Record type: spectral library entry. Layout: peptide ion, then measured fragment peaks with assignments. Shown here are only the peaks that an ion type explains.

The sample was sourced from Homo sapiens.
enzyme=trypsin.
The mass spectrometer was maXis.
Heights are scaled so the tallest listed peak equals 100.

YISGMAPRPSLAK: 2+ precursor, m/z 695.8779
    (249.158,5) <a2>
    (277.158,3) <b2>
    (671.422,2) <y6>
    (768.475,15) <y7>
    (822.494,2) <y8-NH3>
    (839.511,11) <y8>
    (970.547,4) <y9>
    (1027.565,18) <y10>
    (1096.600,2) <y11-H2O>
    (1114.607,77) <y11>
    (1145.616,1) <a11>
    (1173.616,4) <b11>
    (1209.672,2) <y12-H2O>
    (1227.682,10) <y12>
    (1244.646,6) <b12>
    (1390.754,100) <parent>
How sure: high, 99%